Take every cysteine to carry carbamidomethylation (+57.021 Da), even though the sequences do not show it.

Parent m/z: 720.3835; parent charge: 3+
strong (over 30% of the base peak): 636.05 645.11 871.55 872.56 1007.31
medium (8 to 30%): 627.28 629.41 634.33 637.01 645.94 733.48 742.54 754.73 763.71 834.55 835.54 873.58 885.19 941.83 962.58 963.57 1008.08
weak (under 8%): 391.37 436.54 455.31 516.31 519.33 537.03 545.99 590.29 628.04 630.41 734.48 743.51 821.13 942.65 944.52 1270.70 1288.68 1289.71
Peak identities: 391.37 -> y3; 519.33 -> y4; 634.33 -> y5; 733.48 -> y6; 834.55 -> y7; 962.58 -> y8; 545.99 -> y9^2; 1288.68 -> y11; 645.11 -> y11^2; 516.31 -> b4; 629.41 -> b5; 742.54 -> b6; 871.55 -> b7; 436.54 -> b7^2; 763.71 -> b13^2; 821.13 -> b14^2; 885.19 -> b15^2; 941.83 -> b16^2; 1007.31 -> b17^2; 944.52 -> y8-H2O; 537.03 -> y9-H2O^2; 1270.70 -> y11-H2O; 636.05 -> y11-H2O^2; 590.29 -> b10-H2O^2; 754.73 -> b13-H2O^2; 630.41 -> b5 iso1; 734.48 -> y6 iso1; 743.51 -> b6 iso1; 835.54 -> y7 iso1; 872.56 -> b7 iso1; 963.57 -> y8 iso1; 1289.71 -> y11 iso1
Top hit: RMLDILEPTQQTVDQLMK
Match probability: 99%
Modifications: none | Theoretical neutral mass: 2158.1126 Da | Intensity explained: 90% | Taxon: Bdellovibrio bacteriovorus | Observed mass: 2158.129 Da | Residues whose order the peaks leave open: R1-D4, P8-T9

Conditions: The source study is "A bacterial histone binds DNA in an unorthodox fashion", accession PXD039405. Sample conditions: organism: Bdellovibrio bacteriovorus; material: cells; extract: sucrose gradient top fraction (soluble cytosolic proteins); method: LTQ Orbitrap Velos, CID, 120 min stepped gradient. Enzymatic digestion was performed using trypsin. Peptides were fragmented with CID. Fragment masses are of low resolution, good to about 0.5 m/z.